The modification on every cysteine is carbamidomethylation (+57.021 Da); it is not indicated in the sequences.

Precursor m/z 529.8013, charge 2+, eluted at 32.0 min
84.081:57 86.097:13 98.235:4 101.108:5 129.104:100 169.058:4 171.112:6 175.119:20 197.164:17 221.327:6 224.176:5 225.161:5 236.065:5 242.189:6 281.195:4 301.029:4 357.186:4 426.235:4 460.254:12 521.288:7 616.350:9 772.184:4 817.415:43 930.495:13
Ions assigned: 175.119 y1 | 460.254 y4 | 616.350 y6 | 817.415 y8 | 930.495 y9 | 242.189 b2 | 357.186 y7-NH3^2+ | 224.176 b2-H2O | 225.161 b2-NH3 | 426.235 b4-NH3 | 101.108 a1 | 521.288 precursor-NH3^2+ | 84.081 immonium K-NH3 | 86.097 immonium L/I
Match: KISNGVGVER 99%
Modifications: none
Chemical formula: C44H79N15O15
Backbone bonds with an ion: 5 of 9
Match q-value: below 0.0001
Protein: Large ribosomal subunit protein bL19 (rplS, Q97QC6)
Position in protein: 63-72
Species: Streptococcus pneumoniae
Observed mass: 1057.588 Da

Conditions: Organisms in this study: Streptococcus pneumoniae TIGR4 and Streptococcus pneumoniae D39. Sample conditions: strain: TIGR4; genotype: wild type; material: cell lysate; extract: size-exclusion fractions 4-5, >10 kDa, SDS-PAGE band. enzyme=trypsin. Run on Q Exactive HF.